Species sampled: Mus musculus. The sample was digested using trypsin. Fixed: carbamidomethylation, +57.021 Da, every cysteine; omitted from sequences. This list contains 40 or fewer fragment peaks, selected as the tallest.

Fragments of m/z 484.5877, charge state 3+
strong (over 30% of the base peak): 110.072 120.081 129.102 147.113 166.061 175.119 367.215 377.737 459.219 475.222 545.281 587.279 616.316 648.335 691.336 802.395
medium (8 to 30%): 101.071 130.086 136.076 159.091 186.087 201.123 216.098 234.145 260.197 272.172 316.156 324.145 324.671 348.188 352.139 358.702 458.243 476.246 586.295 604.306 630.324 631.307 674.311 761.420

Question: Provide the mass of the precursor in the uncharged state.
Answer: 1450.741 Da; that is (m/z − 1.00728) times 3.

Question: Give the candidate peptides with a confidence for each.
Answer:
- KKEFDISQQNSK (very high, 99%)

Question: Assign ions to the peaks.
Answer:
691.336,y(6)
129.102,b(2)++
648.335,b(5)
587.279,y(5)-NH3
147.113,y(1)
120.081,immonium F
459.219,y(4)-NH3
476.246,y(4)
604.306,y(5)
348.188,y(3)
674.311,y(6)-NH3
130.086,y(1)-NH3
324.671,b(5)++
234.145,y(2)
101.071,immonium Q
631.307,b(5)-NH3
201.123,int(IS)
216.098,int(SQ)
761.420,b(6)
316.156,b(5)-NH3++
630.324,b(5)-H2O
586.295,y(5)-H2O

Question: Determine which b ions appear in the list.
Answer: b2, b5 and b6.